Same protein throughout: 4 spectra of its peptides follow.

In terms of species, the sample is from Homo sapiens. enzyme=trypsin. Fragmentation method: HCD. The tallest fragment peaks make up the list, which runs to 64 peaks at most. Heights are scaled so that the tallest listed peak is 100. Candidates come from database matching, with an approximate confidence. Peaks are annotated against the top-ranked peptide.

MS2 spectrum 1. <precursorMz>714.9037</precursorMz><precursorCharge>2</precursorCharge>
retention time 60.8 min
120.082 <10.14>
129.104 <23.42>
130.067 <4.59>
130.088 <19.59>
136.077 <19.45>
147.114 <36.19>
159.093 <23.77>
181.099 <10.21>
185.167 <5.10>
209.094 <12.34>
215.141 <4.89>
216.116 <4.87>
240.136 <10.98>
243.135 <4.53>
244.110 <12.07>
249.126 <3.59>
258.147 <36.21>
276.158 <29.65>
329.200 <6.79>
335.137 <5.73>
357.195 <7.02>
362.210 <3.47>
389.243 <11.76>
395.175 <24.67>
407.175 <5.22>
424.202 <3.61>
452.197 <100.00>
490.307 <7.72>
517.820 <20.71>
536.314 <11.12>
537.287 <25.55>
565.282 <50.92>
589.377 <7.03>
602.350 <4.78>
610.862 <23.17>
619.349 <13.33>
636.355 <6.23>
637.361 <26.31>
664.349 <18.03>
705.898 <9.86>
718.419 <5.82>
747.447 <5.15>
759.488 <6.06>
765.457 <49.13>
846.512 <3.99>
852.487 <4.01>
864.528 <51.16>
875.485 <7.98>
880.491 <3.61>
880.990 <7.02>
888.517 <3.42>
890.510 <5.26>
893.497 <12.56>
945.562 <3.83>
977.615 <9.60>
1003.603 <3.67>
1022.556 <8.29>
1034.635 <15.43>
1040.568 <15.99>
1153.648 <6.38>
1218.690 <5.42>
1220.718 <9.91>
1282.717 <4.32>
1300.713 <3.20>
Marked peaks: 120.08 -> Imm-F, 129.10 -> y1-H2O, 130.09 -> y1-NH3, 147.11 -> y1, 159.09 -> Imm-W, 181.10 -> a2, 209.09 -> b2, 215.14 -> IE-CO internal, 216.12 -> WG-CO internal, 243.14 -> IE internal, 244.11 -> WG internal, 249.13 -> TF internal, 258.15 -> y2-H2O, 276.16 -> y2, 357.20 -> WGL internal, 362.21 -> TFI internal, 389.24 -> y3, 395.18 -> b3, 424.20 -> a4, 452.20 -> b4, 490.31 -> KTFI internal, 517.82 -> y9++, 536.31 -> y4, 537.29 -> a5, 565.28 -> b5, 602.35 -> y10-NH3++, 610.86 -> y10++, 619.35 -> y5-H2O, 636.36 -> a6, 637.36 -> y5, 664.35 -> b6, 705.90 -> precursor-H2O++, 747.45 -> y6-H2O, 765.46 -> y6, 846.51 -> y7-H2O, 864.53 -> y7, 875.49 -> b8-H2O, 893.50 -> b8, 977.62 -> y8, 1022.56 -> b9-H2O, 1034.64 -> y9, 1040.57 -> b9, 1153.65 -> b10, 1220.72 -> y10
Candidate sequences:
1. (pyro)-QPWGLVKTFIEK, very high, 99%

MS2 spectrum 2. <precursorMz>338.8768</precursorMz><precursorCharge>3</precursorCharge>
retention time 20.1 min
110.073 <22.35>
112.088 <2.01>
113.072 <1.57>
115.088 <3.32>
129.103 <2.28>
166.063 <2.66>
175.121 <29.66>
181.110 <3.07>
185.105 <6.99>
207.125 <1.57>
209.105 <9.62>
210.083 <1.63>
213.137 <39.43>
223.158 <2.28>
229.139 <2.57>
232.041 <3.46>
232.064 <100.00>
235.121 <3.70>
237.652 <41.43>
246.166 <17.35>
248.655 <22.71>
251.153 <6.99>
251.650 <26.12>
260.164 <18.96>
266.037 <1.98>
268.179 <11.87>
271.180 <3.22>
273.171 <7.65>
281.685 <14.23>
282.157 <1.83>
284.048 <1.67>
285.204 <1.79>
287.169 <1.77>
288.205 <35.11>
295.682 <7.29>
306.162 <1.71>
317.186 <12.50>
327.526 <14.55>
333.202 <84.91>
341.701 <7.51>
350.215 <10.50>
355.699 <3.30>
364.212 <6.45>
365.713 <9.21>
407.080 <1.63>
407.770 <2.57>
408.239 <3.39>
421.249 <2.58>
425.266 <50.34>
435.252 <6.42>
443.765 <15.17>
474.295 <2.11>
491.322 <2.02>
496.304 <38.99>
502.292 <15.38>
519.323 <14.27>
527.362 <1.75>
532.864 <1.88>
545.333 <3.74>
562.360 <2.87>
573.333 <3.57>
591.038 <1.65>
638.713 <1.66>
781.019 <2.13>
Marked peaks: 110.07 -> Imm-H, 112.09 -> Imm-R-NH3, 175.12 -> y1, 181.11 -> HA-CO internal, 207.13 -> PH-CO internal, 209.11 -> HA internal, 213.14 -> y3++, 223.16 -> HL-CO internal, 235.12 -> PH internal, 248.66 -> y4++, 251.15 -> HL internal, 251.65 -> b4-NH3++, 260.16 -> b4++, 268.18 -> b2-NH3, 271.18 -> y2-NH3, 285.20 -> b2, 287.17 -> b5-NH3++, 288.21 -> y2, 295.68 -> b5++, 317.19 -> y5++, 333.20 -> precursor-NH3+++, 355.70 -> b6-NH3++, 364.21 -> b6++, 365.71 -> y6++, 408.24 -> y3-NH3, 425.27 -> y3, 435.25 -> y7-NH3++, 443.77 -> y7++, 491.32 -> a4, 496.30 -> y4, 502.29 -> b4-NH3, 519.32 -> b4, 573.33 -> b5-NH3
Candidate sequences:
1. KRPHAHLR, very high, 99%

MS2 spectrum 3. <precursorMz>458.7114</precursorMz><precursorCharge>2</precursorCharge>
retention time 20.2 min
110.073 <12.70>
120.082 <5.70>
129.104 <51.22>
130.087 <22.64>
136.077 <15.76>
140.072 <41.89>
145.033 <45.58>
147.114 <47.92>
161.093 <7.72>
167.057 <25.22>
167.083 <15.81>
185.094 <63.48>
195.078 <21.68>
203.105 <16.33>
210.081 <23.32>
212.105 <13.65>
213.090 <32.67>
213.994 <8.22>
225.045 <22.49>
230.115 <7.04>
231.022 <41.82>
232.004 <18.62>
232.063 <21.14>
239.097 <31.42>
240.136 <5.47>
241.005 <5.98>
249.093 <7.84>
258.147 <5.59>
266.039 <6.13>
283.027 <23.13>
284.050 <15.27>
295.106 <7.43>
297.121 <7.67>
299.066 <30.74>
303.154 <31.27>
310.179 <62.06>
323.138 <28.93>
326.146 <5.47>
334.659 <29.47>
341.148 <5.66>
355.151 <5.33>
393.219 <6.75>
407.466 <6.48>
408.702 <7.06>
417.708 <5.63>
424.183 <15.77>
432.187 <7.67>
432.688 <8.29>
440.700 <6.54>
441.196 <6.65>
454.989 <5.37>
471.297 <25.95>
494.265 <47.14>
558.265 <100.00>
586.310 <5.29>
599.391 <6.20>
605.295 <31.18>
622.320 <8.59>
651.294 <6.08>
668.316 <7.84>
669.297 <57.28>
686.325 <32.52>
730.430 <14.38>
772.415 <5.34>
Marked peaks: 129.10 -> y1-H2O, 130.09 -> y1-NH3, 136.08 -> Imm-Y, 147.11 -> y1, 203.11 -> a2, 213.09 -> b2-H2O, 310.18 -> y2, 334.66 -> y5-H2O++, 341.15 -> b3-H2O, 558.27 -> y4, 622.32 -> y5-CH4SO, 668.32 -> y5-H2O, 669.30 -> y5-NH3, 686.33 -> y5
Candidate sequences:
1. ETQTM(ox)YK, very high, 98%

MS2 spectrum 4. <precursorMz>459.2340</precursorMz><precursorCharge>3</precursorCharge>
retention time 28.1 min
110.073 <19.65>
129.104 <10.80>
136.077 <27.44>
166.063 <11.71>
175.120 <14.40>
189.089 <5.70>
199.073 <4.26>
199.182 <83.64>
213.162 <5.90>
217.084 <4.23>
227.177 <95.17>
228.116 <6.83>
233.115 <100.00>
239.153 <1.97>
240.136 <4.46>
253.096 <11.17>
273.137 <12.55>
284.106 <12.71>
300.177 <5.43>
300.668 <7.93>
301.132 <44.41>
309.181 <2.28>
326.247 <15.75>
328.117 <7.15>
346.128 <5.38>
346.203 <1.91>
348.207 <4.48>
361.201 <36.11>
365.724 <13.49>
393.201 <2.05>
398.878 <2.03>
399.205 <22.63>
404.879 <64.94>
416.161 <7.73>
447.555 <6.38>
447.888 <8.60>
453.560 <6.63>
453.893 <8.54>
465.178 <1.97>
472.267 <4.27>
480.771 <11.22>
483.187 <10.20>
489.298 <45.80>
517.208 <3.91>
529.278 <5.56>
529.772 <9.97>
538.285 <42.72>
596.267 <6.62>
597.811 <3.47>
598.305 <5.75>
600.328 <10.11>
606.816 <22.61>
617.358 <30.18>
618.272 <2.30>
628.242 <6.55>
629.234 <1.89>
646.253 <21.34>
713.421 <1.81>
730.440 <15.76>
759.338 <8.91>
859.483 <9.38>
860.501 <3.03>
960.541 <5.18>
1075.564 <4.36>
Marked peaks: 110.07 -> Imm-H, 136.08 -> Imm-Y, 175.12 -> y1, 189.09 -> DT-CO internal, 199.07 -> DT-H2O internal, 217.08 -> DT internal, 253.10 -> HD internal, 273.14 -> a2, 300.67 -> y4-NH3++, 301.13 -> b2, 309.18 -> y4++, 328.12 -> DTE-H2O internal, 346.13 -> DTE internal, 361.20 -> y2, 365.72 -> y5++, 404.88 -> y9+++, 416.16 -> b3, 453.56 -> precursor-NH3+++, 453.89 -> precursor-NH3+++ iso1, 472.27 -> y3-NH3, 480.77 -> y7++, 483.19 -> HDTE internal, 489.30 -> y3, 517.21 -> b4, 529.28 -> y8-H2O++, 529.77 -> y8-NH3++, 538.29 -> y8++, 597.81 -> y9-H2O++, 598.31 -> y9-NH3++, 600.33 -> y4-NH3, 606.82 -> y9++, 617.36 -> y4, 628.24 -> b5-H2O, 646.25 -> b5, 713.42 -> y5-NH3, 730.44 -> y5, 759.34 -> b6, 859.48 -> y6, 960.54 -> y7, 1075.56 -> y8
Candidate sequences:
1. YHDTELQKWR, very high, 99%

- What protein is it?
  Protein Aster-B (GRAMD1B, Q3KR37).

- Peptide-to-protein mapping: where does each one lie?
  ETQTMYK (447-453), QPWGLVKTFIEK (507-518), KRPHAHLR (565-572), YHDTELQKWR (688-697).

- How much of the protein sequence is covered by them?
  5% (37 of 738 residues).